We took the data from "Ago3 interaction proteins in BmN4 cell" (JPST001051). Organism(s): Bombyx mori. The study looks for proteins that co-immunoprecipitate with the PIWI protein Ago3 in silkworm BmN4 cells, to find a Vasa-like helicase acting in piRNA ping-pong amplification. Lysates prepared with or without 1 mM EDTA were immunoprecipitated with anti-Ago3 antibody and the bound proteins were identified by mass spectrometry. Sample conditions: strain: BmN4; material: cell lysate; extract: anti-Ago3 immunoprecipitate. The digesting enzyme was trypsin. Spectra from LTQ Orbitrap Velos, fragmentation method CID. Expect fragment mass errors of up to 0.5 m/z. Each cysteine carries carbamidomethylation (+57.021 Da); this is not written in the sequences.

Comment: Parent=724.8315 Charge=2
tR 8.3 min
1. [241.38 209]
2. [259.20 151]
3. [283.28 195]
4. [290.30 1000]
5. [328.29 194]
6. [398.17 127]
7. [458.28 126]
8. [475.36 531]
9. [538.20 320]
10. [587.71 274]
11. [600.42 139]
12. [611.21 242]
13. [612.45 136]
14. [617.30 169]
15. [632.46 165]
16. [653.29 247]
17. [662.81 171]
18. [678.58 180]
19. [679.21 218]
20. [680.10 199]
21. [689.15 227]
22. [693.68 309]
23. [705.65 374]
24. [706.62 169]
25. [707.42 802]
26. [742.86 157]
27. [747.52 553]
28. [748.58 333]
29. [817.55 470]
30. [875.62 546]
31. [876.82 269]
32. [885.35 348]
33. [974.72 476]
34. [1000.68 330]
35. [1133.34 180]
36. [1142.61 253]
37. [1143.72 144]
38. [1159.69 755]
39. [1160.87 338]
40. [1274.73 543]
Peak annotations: 290.30 (y2), 632.46 (y5), 747.52 (y6), 875.62 (y7), 974.72 (y8), 475.36 (b4), 817.55 (b7), 1159.69 (b10), 1274.73 (b11), 328.29 (b3-H2O), 458.28 (b4-NH3), 1142.61 (b10-NH3), 748.58 (y6 M+1), 876.82 (y7 M+1), 1143.72 (b10-NH3 M+1), 1160.87 (b10 M+1)
Best match: DTEEVKDNIDDR
Match confidence: 99%
Theoretical neutral mass: 1447.6427 Da
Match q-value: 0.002
Observed mass: 1447.648 Da
Residues whose order the peaks leave open: D1-E4, N8-D10